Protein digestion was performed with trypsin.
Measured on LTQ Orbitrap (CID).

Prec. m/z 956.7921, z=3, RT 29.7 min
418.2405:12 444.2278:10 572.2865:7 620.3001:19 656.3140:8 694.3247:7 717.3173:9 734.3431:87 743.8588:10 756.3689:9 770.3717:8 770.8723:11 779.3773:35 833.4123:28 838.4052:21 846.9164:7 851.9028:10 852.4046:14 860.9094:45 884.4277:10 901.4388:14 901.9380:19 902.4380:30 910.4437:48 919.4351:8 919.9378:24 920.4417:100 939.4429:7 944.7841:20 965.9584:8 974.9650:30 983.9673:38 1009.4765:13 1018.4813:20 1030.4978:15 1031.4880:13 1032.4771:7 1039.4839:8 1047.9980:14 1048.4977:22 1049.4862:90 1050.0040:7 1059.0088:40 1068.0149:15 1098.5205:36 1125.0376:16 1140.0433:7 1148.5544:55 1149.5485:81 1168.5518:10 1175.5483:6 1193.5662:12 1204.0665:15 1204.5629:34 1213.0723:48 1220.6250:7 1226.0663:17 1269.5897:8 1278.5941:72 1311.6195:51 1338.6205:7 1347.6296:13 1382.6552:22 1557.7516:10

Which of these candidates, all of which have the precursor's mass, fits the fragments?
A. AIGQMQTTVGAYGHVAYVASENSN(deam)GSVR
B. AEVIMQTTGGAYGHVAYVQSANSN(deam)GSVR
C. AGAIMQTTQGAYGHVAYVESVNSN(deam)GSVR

Answer C: AGAIMQTTQGAYGHVAYVESVNSN(deam)GSVR. Matches (b and y ions) = 9 for A, 10 for B and 35 for C.

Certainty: 0.98
Explained peaks:
418.2405 y4
444.2278 b5
572.2865 b6
620.3001 y6
656.3140 y12²⁺
694.3247 b14²⁺
717.3173 y7-NH3
734.3431 y7
743.8588 b15²⁺
756.3689 b8-H2O
770.3717 b16-H2O²⁺
770.8723 b16-H2O²⁺ 13C
779.3773 b16²⁺
833.4123 y8
838.4052 y16²⁺
851.9028 b17-H2O²⁺
852.4046 b17-H2O²⁺ 13C
860.9094 b17²⁺
884.4277 b9-H2O
901.4388 b18-H2O²⁺
901.9380 b18-NH3²⁺
902.4380 b9
910.4437 b18²⁺
919.9378 y17²⁺
920.4417 y9
965.9584 b19-H2O²⁺
974.9650 b19²⁺
983.9673 y19²⁺
1009.4765 b20-H2O²⁺
1018.4813 b20²⁺
1030.4978 b11
1039.4839 y20-NH3²⁺
1047.9980 y20²⁺
1048.4977 y20²⁺ 13C
1049.4862 y10
1059.0088 b21-H2O²⁺
1068.0149 b21²⁺
1098.5205 y21²⁺
1125.0376 b22²⁺
1140.0433 y22-H2O²⁺
1148.5544 y11
1168.5518 b23²⁺
1175.5483 b12-H2O
1193.5662 b12
1204.0665 y23-H2O²⁺
1204.5629 y23-NH3²⁺
1213.0723 y23²⁺
1226.0663 b24²⁺
1269.5897 y24-H2O²⁺
1278.5941 y24²⁺
1311.6195 y12
1338.6205 b27-H2O²⁺
1347.6296 b27²⁺
1382.6552 y13
1557.7516 b16